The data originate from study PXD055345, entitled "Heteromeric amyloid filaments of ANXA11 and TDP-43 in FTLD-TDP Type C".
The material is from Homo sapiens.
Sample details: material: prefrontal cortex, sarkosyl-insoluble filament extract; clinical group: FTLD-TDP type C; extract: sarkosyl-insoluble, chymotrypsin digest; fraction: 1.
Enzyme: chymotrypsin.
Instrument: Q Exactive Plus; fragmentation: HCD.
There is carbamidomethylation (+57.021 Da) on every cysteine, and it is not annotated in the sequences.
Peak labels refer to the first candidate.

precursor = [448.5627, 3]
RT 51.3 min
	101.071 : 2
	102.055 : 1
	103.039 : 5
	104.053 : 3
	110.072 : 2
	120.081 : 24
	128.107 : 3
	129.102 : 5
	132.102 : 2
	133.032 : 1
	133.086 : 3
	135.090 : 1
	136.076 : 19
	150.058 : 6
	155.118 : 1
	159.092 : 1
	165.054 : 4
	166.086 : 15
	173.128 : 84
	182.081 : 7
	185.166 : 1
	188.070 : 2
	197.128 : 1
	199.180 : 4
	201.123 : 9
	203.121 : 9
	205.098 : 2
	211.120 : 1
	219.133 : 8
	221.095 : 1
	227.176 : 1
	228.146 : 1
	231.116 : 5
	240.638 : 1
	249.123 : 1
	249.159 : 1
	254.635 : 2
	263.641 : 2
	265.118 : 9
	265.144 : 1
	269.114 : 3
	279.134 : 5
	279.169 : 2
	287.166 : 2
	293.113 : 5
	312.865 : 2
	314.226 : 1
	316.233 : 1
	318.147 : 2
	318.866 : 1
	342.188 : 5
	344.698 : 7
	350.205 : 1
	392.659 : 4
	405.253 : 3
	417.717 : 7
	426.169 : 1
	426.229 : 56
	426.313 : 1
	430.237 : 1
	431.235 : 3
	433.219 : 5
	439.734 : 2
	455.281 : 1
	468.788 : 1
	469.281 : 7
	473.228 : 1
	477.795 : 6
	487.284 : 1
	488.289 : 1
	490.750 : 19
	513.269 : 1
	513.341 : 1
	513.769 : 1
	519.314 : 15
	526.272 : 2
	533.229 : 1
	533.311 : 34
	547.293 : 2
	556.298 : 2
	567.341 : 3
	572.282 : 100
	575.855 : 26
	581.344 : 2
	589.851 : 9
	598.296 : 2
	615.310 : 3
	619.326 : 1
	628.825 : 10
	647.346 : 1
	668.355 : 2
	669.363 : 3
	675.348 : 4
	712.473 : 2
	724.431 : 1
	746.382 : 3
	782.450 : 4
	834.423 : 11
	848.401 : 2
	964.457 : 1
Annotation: 182.081 y1 | 279.134 y2 | 598.296 y4 | 426.229 y6++ | 490.750 y7++ | 572.282 y8++ | 628.825 y9++ | 201.123 b2 | 746.382 b6 | 834.423 y6-NH3 | 417.717 y6-NH3++ | 173.128 a2 | 265.118 int. YE-CO | 293.113 int. YE | 102.055 immonium E | 136.076 immonium Y
Proposed peptide: SLYEPRYRPY [firm]
Elemental formula: C63H90N16O17
Bonds covered: 7 of 9
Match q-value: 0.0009
From protein: Protein transport protein Sec16A (SEC16A, O15027)
Protein positions: 1193-1202
Protein's organism: Homo sapiens
Precursor neutral mass: 1342.666 Da